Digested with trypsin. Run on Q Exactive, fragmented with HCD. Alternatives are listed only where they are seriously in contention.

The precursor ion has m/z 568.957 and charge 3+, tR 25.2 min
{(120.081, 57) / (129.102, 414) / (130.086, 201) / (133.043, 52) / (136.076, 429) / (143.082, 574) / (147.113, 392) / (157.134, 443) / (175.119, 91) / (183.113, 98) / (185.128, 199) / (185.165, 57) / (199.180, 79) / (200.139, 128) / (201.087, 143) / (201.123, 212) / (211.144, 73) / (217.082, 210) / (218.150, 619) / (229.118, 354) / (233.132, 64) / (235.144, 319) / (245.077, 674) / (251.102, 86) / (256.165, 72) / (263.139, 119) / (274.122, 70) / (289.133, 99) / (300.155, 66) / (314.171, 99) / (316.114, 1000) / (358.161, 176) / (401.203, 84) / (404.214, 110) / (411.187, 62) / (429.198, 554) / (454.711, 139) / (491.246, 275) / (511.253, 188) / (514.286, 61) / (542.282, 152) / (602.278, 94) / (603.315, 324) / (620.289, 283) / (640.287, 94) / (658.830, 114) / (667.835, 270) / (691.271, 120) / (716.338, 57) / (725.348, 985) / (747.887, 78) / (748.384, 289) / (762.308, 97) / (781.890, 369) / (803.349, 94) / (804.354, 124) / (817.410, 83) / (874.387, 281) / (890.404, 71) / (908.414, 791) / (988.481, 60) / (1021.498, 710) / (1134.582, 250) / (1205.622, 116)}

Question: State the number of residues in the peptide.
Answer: A total of 16 residues.

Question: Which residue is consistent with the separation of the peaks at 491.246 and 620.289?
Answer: Between the peaks lies a gap of 129.043, matching glutamate (E), for which the residue mass is 129.043.

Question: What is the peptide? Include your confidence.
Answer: AAIDEALLC[+57.0215]KESGEAK - 99%

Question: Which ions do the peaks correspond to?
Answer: 129.102 is y1-H2O; 130.086 is y1-NH3; 133.043 is C(cam) immonium; 143.082 is b2; 147.113 is y1; 157.134 is int. AI-CO; 185.128 is int. AI; 200.139 is y2-H2O; 201.087 is int. EA; 201.123 is y2-NH3; 217.082 is int. ES; 218.150 is y2; 229.118 is int. ID; 245.077 is int. DE; 256.165 is b3; 274.122 is int. LC[+57.0215]; 289.133 is int. C[+57.0215]K; 300.155 is int. AID; 314.171 is int. EAL; 316.114 is int. DEA; 358.161 is int. IDE; 404.214 is y4; 429.198 is int. AIDE; 454.711 is y8^2; 491.246 is y5; 511.253 is y9^2; 602.278 is y6-H2O; 603.315 is y11^2; 620.289 is y6; 658.830 is y12-H2O^2; 667.835 is y12^2; 716.338 is y13-H2O^2; 725.348 is y13^2; 748.384 is y7; 781.890 is y14^2; 817.410 is y15^2; 890.404 is y8-H2O; 908.414 is y8; 1021.498 is y9; 1134.582 is y10; 1205.622 is y11

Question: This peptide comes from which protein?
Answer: Tryptophan synthase beta chain (trpB, A3DER4, Acetivibrio thermocellus), residues 393 to 408.

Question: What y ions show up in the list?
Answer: y1, y2, y4, y5, y6, y7, y8, y9, y10, y11, y12, y13, y14 and y15.

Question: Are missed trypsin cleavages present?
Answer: Cleavage did not occur after K10; the total is 1.

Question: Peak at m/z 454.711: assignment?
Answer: Identity of m/z 454.711: y8^2 - the last 8 residues (CKESGEAK), charge 2+.